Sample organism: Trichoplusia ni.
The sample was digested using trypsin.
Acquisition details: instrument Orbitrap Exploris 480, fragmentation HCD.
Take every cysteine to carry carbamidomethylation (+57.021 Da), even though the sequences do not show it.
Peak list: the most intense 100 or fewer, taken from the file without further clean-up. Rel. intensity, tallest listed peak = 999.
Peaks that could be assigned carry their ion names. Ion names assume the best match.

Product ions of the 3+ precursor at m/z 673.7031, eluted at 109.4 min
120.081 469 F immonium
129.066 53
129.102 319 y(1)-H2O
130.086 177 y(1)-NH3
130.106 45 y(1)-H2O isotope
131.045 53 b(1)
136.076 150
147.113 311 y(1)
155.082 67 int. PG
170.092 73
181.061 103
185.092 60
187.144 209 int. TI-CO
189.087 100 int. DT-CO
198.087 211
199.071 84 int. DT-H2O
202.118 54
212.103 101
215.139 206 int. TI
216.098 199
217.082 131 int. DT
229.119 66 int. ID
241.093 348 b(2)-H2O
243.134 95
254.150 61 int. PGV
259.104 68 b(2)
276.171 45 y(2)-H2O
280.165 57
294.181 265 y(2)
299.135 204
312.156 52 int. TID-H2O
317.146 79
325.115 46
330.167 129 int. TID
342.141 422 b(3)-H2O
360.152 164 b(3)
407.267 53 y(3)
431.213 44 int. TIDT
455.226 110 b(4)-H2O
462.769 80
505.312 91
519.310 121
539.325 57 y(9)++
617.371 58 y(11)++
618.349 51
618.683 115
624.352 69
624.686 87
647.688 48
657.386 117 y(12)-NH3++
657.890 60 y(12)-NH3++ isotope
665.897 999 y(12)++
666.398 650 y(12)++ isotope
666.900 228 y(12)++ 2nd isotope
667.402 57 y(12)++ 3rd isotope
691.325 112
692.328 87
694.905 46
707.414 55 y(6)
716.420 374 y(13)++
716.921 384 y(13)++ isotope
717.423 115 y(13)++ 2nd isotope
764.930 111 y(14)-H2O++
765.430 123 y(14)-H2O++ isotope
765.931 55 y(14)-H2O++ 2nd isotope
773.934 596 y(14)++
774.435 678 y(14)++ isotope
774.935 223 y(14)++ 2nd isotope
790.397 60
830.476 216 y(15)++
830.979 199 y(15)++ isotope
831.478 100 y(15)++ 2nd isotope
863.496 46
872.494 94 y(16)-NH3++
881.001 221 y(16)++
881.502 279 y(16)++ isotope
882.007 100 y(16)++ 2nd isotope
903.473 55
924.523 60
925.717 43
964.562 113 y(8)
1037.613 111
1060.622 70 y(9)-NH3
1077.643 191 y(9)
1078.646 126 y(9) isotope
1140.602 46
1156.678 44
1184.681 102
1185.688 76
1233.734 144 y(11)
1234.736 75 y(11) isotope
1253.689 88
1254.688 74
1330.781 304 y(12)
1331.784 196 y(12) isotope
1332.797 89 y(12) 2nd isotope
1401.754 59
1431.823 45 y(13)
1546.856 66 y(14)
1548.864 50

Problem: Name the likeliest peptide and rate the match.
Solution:
- [Carbamyl]-SQTIDTPGVITRVSNLFK - strong, 90%